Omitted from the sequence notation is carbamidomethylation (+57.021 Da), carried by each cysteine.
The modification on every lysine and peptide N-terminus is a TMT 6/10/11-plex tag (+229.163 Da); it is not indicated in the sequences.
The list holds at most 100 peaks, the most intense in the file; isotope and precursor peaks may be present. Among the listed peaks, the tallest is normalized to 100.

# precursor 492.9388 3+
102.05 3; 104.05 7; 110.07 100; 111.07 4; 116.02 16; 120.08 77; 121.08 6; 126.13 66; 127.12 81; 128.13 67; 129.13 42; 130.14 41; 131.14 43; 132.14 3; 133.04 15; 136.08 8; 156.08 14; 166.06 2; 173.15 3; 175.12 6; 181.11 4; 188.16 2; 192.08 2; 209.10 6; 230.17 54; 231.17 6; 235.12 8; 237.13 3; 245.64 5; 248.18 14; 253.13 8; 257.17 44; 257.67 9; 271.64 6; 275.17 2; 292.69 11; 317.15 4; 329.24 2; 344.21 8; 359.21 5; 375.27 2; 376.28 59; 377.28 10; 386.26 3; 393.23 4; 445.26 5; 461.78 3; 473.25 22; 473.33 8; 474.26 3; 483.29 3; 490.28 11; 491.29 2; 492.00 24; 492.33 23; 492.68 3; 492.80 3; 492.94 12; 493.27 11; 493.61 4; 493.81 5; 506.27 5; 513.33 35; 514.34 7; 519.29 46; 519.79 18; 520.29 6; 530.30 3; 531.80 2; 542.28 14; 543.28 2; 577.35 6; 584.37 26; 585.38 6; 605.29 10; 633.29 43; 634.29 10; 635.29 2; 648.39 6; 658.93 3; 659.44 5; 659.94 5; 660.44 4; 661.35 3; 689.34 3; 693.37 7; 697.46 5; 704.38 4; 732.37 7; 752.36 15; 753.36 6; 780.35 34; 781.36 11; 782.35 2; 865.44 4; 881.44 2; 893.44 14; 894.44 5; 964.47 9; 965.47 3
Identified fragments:
mz,ion
376.28,y1 +K
513.33,y2 +H
257.17,y2++
584.37,y3 +A
292.69,y3++
697.46,y4 +L
344.21,b1 +N
473.25,b2 +E
633.29,b3 +C
780.35,b4 +F
893.44,b5 +L
964.47,b6 +A
445.26,a2
605.29,a3
752.36,a4
865.44,a5
492.94,p+++
181.11,int. AH-CO
209.10,int. AH
102.05,imm(E)
110.07,imm(H)
120.08,imm(F)
133.04,imm(C(cam))
230.17,cleaved tag
126.13,reporter
127.12,reporter
128.13,reporter
129.13,reporter
130.14,reporter
131.14,reporter
111.07,imm(H) 13C
121.08,imm(F) 13C
132.14,reporter 13C
231.17,cleaved tag 13C
257.67,y2++ 13C
377.28,y1 13C
474.26,b2 13C
493.27,p+++ 13C
493.61,p+++ 13C2
514.34,y2 13C
585.38,y3 13C
634.29,b3 13C
635.29,b3 13C2
753.36,a4 13C
781.36,b4 13C
894.44,b5 13C
965.47,b6 13C
Top candidate: NECFLAHK
ID confidence: high, 99%
PTMs: only the fixed ones
Molecular formula: C60[13C]8H107N15[15N]2O17S
Theoretical neutral mass: 1475.7961 Da
Error: -1.0 ppm
Backbone bonds with an ion: 7 of 7
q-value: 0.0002
Observed mass: 1475.795 Da
Residues the ladder does not order: none

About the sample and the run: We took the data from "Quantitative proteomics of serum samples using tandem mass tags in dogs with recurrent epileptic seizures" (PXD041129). Sample: Canis lupus. The sample: material: serum. The proteins underwent trypsin digestion. Run on Q Exactive.